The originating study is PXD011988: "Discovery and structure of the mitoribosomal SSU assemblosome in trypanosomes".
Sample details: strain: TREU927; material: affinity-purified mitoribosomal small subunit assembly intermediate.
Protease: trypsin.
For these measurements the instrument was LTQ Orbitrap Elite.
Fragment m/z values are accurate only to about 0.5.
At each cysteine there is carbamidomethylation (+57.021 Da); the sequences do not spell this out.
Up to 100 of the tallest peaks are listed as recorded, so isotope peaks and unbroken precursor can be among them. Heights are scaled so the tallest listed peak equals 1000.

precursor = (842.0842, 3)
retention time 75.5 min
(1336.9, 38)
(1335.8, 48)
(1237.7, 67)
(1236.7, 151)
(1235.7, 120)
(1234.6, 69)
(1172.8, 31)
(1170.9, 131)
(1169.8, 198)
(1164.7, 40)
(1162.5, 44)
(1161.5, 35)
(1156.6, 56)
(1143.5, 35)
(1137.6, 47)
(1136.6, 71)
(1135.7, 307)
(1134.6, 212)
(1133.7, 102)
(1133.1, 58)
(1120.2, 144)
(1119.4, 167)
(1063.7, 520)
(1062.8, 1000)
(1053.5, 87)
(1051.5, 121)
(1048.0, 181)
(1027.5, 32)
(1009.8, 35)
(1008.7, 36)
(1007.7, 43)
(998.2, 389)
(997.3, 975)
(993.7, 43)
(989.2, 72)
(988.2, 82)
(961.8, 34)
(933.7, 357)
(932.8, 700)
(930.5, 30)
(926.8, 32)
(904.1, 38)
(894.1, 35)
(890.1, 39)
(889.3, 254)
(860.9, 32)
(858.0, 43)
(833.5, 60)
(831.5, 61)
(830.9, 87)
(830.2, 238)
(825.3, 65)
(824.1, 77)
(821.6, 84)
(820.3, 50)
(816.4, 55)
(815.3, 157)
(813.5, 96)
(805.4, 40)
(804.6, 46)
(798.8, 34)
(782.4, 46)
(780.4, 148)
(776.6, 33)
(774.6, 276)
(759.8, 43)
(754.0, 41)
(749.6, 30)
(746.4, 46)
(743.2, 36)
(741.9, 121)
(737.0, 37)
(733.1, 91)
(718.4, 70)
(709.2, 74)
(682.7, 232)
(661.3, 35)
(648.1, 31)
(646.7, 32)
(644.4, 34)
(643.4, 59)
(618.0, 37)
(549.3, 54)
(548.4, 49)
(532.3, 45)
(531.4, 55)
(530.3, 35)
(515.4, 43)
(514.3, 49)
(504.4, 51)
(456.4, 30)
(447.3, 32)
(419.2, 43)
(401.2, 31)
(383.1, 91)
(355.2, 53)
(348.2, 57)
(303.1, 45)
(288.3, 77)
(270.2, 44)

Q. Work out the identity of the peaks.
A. b(4)-H2O at 383.1; b(4) at 401.2; b(5) at 548.4; y(11)++ at 682.7; y(20)+++ at 780.4; y(13)++ at 782.4; y(6) at 813.5; y(15)++ at 889.3; y(8) at 1027.5; b(19)++ at 1051.5; y(18)-H2O++ at 1053.5; y(18)++ at 1062.8; y(19)++ at 1119.4; b(20)++ at 1133.1; b(11) at 1161.5; y(9) at 1164.7; y(20)++ at 1169.8

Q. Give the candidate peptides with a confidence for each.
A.
1. GETLM[+15.9949]EAVNEAAQHTLLNYYLK, 99%

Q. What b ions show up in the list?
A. b4, b5, b11, b19 and b20.